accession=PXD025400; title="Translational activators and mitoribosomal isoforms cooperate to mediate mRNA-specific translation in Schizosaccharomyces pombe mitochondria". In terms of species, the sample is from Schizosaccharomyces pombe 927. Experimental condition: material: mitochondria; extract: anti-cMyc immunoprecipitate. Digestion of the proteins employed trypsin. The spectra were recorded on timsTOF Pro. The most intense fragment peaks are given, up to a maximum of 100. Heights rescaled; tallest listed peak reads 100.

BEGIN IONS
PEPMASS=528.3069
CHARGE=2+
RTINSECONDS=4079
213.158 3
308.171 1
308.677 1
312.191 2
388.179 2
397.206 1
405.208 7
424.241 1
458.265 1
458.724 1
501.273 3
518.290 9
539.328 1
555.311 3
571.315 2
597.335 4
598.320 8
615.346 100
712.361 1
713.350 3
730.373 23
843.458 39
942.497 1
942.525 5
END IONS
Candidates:
1. LVIDPLTER [very strong, 99%]
Intensity explained: 92%
Backbone bonds with an ion: 6 of 8
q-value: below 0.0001
Residues whose order the peaks leave open: T7-R9
Peak annotations:
- y3, 405.208
- y4, 518.290
- y5, 615.346
- y6, 730.373
- y7, 843.458
- y8, 942.525
- b2, 213.158
- y3-17, 388.179
- y5-18, 597.335
- y5-17, 598.320
- y6-18, 712.361
- y6-17, 713.350
- int PLT, 312.191